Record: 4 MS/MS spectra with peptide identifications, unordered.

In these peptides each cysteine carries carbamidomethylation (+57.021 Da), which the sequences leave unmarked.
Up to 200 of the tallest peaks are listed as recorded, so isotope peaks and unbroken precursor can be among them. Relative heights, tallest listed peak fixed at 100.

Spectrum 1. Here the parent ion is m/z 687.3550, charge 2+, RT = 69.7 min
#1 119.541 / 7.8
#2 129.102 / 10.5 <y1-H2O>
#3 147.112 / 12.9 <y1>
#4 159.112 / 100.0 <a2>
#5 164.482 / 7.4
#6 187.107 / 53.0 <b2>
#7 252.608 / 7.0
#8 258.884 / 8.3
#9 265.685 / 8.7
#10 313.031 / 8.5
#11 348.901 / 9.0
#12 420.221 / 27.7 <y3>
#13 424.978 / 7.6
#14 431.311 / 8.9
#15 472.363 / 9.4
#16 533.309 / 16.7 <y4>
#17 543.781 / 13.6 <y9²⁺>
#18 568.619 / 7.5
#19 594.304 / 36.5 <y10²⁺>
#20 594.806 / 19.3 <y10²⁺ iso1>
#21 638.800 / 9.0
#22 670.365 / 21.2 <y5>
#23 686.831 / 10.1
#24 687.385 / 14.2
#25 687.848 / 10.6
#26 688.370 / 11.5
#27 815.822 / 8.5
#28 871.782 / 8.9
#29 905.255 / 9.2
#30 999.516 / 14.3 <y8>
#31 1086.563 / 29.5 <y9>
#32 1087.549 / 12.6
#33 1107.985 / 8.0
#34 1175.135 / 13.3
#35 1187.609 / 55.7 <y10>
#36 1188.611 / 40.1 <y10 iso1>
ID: SVTSDTIHISWK
ID confidence: confident
Chemical formula: C61H96N16O20; Calculated monoisotopic mass: 1372.6987 Da; From protein: Leucine-rich repeat transmembrane protein FLRT3 (FLRT3, Q9NZU0); Residues: 417-428; Neutral mass: 1372.695 Da

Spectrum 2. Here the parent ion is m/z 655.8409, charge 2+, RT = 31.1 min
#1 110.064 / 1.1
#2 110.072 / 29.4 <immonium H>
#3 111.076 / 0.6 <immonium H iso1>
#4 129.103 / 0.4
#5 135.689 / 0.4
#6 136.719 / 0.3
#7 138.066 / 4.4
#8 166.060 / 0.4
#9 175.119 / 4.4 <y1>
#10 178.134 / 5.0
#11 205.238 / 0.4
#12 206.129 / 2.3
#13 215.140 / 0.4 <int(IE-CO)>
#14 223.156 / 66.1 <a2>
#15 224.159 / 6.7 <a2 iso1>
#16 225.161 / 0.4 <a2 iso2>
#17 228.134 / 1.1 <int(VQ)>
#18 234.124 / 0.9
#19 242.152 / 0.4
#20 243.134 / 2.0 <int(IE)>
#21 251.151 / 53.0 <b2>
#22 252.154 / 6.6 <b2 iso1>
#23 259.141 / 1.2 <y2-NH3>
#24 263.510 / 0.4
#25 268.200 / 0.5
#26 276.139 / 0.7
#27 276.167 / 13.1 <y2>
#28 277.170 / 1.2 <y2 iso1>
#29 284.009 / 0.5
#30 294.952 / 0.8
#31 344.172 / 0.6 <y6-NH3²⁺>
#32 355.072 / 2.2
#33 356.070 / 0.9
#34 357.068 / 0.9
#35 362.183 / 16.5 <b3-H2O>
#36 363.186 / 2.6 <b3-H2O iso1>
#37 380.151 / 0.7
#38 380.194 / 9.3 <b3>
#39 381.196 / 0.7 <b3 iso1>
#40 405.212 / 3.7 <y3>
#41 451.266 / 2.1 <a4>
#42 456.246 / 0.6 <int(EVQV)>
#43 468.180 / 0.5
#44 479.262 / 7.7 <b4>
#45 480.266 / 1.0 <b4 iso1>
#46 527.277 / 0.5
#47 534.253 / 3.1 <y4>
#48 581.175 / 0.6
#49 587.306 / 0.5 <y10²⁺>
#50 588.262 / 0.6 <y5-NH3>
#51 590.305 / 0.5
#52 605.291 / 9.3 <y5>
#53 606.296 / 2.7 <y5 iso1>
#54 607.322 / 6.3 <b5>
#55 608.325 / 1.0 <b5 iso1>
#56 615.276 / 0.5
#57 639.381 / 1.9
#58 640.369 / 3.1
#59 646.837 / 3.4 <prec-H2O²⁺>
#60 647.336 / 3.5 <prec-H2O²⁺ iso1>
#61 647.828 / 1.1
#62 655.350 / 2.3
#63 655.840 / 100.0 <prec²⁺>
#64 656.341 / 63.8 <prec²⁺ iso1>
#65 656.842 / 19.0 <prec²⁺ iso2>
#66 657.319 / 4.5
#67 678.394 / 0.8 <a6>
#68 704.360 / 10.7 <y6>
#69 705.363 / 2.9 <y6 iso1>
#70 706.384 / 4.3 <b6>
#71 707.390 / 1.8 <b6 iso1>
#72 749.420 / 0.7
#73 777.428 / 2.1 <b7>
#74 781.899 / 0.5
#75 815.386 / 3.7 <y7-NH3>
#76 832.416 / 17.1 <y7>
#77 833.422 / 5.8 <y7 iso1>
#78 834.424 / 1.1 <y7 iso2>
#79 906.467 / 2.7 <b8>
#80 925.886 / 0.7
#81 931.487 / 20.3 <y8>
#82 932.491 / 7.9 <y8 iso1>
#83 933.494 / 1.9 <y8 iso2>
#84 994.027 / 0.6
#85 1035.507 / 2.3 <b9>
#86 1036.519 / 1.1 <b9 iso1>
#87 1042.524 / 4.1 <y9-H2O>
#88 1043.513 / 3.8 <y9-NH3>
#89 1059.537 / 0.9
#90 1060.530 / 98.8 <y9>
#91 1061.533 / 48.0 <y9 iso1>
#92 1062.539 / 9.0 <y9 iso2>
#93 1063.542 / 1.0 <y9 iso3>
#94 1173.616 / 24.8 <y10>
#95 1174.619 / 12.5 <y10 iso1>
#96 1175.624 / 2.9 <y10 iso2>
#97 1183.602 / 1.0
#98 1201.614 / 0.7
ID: HIEVQVAQ[+0.9840]ETR
ID confidence: confident
Chemical formula: C55H91N17O20; Calculated monoisotopic mass: 1309.6626 Da; From protein: C-Jun-amino-terminal kinase-interacting protein 4 (SPAG9, O60271); Residues: 316-326; Neutral mass: 1309.667 Da

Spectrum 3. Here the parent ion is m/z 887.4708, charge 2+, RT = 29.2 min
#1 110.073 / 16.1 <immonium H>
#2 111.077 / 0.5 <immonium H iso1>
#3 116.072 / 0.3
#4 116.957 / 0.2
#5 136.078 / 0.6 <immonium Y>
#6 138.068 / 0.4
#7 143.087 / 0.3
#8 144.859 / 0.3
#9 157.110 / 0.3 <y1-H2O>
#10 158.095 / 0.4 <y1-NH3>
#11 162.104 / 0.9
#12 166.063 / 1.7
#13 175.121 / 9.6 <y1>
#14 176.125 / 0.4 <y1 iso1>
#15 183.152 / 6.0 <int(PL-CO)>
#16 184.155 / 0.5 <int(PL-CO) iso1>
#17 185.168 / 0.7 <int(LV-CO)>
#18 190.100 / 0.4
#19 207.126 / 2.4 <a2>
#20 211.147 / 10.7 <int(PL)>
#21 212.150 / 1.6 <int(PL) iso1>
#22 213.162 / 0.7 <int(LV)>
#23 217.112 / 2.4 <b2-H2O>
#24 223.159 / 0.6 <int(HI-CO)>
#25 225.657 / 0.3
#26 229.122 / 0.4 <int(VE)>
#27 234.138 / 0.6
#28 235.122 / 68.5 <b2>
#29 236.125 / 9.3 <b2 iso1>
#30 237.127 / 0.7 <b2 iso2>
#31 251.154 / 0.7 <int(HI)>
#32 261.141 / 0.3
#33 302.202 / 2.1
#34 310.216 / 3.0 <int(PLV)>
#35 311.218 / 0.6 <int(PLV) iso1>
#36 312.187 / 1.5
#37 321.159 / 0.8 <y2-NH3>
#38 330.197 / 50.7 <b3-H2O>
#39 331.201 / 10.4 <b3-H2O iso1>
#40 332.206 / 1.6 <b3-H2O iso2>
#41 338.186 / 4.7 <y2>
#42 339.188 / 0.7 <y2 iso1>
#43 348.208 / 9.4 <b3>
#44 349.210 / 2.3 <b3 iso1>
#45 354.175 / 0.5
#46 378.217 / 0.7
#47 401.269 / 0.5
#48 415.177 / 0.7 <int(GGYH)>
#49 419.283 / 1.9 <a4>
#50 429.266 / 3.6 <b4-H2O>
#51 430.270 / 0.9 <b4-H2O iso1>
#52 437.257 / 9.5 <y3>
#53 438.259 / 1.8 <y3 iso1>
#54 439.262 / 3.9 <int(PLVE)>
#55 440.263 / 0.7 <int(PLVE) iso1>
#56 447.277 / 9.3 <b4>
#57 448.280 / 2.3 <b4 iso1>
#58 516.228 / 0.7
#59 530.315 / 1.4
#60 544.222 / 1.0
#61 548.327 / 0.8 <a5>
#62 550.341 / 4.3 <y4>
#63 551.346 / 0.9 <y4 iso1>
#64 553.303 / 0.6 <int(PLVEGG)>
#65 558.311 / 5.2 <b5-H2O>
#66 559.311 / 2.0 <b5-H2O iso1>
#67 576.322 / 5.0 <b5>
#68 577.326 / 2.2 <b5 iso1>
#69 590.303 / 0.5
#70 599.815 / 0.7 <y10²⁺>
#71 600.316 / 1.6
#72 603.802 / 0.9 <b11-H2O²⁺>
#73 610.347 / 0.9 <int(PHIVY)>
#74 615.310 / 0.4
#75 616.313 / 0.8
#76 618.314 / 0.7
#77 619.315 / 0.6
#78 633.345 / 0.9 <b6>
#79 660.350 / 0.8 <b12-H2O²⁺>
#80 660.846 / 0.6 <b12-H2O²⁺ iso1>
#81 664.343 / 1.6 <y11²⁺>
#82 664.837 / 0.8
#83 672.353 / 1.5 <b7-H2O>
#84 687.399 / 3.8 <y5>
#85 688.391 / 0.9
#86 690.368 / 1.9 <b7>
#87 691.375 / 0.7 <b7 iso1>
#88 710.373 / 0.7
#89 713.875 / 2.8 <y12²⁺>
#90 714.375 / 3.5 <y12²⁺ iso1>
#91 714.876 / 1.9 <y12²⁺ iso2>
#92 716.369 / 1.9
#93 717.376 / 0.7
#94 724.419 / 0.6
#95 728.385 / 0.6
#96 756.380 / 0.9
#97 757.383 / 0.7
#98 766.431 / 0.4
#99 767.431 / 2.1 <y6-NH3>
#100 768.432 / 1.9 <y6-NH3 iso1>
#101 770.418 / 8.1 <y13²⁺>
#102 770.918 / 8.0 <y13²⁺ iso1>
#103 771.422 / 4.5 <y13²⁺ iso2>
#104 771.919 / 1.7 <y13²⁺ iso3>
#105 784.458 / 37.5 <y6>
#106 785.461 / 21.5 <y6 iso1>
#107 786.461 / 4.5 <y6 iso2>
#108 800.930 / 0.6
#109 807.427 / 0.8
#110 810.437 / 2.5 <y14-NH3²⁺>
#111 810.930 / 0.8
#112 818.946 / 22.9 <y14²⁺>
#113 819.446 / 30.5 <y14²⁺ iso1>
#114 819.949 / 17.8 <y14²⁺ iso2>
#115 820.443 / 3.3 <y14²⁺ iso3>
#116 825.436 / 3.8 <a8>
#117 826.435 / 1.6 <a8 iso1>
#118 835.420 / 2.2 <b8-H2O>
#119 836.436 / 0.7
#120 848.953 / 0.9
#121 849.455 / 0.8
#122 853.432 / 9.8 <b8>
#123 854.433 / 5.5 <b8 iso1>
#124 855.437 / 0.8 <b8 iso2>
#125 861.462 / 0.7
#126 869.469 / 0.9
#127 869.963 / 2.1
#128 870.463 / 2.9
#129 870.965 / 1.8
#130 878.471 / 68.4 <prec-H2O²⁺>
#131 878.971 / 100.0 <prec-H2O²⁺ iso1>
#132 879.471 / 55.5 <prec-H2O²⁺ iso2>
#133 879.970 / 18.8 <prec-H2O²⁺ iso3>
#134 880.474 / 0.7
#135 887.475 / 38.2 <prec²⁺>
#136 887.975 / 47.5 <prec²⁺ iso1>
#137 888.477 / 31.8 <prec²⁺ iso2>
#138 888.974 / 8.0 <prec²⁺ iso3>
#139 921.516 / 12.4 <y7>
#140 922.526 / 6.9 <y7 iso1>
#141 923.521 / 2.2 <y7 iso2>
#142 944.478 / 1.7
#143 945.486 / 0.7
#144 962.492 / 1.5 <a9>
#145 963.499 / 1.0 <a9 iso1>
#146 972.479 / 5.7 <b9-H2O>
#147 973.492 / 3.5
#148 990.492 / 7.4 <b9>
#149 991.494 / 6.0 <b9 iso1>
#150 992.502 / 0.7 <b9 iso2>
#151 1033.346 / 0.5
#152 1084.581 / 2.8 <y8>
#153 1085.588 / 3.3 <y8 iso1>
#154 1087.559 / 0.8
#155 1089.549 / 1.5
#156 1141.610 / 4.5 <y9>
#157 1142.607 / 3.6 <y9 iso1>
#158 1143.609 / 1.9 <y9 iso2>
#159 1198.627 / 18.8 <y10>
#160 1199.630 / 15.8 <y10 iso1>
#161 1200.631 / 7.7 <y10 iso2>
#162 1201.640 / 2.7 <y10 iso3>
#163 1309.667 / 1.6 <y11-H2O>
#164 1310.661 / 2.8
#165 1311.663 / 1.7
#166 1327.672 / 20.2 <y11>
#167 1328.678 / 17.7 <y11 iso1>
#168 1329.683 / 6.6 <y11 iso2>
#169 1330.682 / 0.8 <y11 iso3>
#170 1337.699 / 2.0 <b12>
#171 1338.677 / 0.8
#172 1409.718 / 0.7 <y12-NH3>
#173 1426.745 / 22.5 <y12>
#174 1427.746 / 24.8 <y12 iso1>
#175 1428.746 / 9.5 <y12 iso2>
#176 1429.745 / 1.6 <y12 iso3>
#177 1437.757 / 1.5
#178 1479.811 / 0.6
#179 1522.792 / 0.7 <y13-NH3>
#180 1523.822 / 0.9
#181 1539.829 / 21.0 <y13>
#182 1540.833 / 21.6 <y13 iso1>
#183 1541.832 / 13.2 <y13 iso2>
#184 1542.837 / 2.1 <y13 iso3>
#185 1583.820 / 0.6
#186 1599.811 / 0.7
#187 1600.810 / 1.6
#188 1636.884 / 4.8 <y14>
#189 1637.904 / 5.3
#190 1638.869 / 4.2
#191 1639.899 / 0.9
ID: HPLVEGGYHPHIVYR
ID confidence: confident
Chemical formula: C83H120N24O20; Calculated monoisotopic mass: 1772.9111 Da; From protein: A disintegrin and metalloproteinase with thrombospondin motifs 12 (ADAMTS12, P58397); Residues: 182-196; Neutral mass: 1772.927 Da

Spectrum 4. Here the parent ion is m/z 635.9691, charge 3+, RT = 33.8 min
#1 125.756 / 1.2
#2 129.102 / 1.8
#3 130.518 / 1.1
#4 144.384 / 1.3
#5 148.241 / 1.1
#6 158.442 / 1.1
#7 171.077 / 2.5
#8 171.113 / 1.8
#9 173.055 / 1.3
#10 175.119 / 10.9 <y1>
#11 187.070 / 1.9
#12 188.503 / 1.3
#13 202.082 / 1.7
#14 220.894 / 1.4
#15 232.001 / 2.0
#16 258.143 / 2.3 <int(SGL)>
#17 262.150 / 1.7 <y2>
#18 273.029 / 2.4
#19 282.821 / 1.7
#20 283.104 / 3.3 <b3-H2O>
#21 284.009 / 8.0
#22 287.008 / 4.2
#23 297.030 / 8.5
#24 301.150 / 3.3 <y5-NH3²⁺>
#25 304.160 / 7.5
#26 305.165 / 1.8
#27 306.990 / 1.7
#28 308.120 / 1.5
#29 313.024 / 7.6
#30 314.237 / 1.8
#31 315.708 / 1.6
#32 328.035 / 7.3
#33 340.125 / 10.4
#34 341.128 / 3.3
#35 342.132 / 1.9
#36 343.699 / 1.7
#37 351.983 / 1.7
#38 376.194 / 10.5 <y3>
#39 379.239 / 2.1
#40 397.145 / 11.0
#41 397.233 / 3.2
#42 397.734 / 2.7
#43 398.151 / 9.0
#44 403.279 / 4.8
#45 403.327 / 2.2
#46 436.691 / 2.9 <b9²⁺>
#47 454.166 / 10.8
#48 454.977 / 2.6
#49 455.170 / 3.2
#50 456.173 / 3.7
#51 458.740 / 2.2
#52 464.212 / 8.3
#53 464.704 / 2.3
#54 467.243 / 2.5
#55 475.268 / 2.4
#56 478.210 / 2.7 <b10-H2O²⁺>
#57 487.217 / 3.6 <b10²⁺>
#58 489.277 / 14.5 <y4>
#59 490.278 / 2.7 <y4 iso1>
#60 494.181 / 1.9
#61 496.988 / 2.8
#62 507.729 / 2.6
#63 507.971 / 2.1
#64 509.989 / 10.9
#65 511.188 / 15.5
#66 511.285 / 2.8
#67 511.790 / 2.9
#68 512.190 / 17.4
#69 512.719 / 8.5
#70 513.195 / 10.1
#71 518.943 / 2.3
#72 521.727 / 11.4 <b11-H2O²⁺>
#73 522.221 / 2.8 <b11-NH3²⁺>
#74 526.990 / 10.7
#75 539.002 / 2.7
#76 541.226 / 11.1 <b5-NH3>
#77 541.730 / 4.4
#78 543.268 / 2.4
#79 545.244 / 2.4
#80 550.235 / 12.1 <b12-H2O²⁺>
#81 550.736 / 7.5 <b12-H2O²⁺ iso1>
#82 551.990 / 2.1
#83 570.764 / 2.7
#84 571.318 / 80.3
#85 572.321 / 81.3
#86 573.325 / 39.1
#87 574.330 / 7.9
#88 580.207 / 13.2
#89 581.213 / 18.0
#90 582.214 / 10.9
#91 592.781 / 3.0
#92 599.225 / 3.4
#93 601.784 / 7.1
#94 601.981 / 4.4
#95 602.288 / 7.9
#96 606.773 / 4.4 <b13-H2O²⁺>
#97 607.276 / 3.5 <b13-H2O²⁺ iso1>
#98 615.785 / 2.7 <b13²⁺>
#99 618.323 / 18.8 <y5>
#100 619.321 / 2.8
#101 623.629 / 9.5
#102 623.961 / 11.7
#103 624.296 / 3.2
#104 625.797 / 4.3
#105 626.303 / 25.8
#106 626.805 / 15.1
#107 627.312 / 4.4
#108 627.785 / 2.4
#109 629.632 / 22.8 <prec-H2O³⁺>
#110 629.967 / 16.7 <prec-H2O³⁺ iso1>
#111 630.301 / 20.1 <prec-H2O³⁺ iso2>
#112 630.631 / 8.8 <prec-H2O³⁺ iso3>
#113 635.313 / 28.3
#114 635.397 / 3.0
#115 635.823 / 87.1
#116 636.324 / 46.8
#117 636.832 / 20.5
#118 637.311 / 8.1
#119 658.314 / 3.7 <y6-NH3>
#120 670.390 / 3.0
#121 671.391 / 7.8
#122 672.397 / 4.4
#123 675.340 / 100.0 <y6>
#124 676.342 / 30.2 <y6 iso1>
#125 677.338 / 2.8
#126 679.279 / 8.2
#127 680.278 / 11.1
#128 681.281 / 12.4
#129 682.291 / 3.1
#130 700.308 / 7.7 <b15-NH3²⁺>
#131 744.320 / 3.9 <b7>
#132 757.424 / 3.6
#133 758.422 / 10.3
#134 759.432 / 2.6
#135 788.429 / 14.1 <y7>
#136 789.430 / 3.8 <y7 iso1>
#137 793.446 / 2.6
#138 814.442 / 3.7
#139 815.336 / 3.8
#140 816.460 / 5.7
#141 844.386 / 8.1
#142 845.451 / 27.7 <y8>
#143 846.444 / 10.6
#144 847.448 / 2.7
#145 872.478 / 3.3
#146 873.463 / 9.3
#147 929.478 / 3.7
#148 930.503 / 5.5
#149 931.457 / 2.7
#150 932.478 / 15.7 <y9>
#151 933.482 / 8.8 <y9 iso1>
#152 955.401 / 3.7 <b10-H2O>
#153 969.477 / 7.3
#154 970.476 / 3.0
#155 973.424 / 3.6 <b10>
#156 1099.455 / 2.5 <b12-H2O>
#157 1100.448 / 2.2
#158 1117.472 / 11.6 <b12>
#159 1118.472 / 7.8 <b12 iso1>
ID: GNEKEDAAGTSGLGELNSR as its M+1 isotope
ID confidence: fairly confident
Chemical formula: C75H125N25O33; Calculated monoisotopic mass: 1903.8872 Da; From protein: G patch domain-containing protein 4 (GPATCH4, Q5T3I0); Residues: 262-280; Neutral mass: 1904.885 Da (M+1 peak)

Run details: Species sampled: Homo sapiens. Digestion of the proteins employed trypsin. Fragmentation by HCD.